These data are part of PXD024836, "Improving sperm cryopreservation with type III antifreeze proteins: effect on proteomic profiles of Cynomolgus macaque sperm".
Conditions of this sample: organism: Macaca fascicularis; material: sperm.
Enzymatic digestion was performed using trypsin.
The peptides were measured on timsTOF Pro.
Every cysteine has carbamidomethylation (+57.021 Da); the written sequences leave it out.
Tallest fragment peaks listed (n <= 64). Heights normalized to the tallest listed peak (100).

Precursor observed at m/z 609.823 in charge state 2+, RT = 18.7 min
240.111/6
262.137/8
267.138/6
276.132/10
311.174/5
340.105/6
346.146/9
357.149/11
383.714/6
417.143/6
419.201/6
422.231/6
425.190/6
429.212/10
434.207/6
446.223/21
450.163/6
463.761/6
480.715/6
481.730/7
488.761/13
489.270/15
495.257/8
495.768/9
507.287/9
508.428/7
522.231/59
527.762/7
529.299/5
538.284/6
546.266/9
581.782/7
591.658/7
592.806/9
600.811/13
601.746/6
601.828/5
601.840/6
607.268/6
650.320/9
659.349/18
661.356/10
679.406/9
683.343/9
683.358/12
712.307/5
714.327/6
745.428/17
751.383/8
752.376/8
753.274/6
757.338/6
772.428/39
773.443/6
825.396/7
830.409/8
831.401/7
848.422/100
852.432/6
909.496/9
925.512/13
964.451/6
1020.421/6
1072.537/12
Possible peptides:
* ELKPTKPMQF - 99%
Modifications: none
Formula: C56H91N13O15S
Theoretical neutral mass: 1217.6478 Da
Cleavages seen: 7 of 9
Observed mass: 1217.631 Da
Residues the ladder does not order: E1-L2, Q9-F10
Fragment annotation: 425.190 y3 +MQF | 522.231 y4 +P | 650.320 y5 +K | 751.383 y6 +T | 848.422 y7 +P | 488.761 y8++ +K | 925.512 b8 | 276.132 y2-H2O | 830.409 y7-H2O | 831.401 y7-NH3 | 679.406 b6-H2O | 600.811 p-H2O++ | 683.343 int PTKPMQ